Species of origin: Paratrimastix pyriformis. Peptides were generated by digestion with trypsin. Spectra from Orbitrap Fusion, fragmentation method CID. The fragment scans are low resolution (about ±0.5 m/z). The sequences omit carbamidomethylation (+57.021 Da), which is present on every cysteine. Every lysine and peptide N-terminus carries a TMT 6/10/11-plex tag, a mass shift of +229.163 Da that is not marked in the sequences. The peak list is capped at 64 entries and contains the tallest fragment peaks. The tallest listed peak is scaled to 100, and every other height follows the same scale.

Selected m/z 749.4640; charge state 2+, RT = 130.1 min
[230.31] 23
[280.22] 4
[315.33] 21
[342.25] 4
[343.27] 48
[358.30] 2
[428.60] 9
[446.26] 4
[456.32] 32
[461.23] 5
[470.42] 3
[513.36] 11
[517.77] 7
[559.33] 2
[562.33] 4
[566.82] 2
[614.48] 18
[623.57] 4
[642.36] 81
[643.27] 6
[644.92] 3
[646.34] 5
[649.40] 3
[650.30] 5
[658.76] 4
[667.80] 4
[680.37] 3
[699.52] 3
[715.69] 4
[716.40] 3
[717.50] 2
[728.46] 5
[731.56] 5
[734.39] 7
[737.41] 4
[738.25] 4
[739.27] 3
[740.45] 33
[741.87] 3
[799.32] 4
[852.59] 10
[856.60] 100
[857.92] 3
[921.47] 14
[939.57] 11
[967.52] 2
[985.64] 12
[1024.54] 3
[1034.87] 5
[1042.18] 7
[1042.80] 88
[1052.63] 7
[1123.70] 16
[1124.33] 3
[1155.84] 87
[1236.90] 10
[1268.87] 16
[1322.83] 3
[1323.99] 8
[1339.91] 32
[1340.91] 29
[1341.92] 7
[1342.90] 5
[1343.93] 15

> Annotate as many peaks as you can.
| m/z | ion |
|---|---|
| 513.36 | y_2 +HK |
| 1042.80 | y_6 |
| 1155.84 | y_7 +L |
| 343.27 | b_1 +L |
| 456.32 | b_2 +L |
| 985.64 | b_6 |
| 358.30 | y_1-H2O |
| 1024.54 | y_6-H2O |
| 737.41 | b_4-H2O |
| 967.52 | b_6-H2O |
| 315.33 | a_1 |
| 614.48 | a_3 |
| 428.60 | a_2 or y_5++ |
| 642.36 | y_3 or b_3 |
| 856.60 | y_5 or b_5 |
| 740.45 | p-H2O++ |

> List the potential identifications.
1. LLWLTEHK (95%)

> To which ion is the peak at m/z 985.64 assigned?
It is b_6 at m/z 985.64: the first 6 residues (LLWLTE), charge 1+.

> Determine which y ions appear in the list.
y2, y6 and y7.

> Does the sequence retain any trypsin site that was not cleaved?
No missed sites.

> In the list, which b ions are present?
b1, b2 and b6.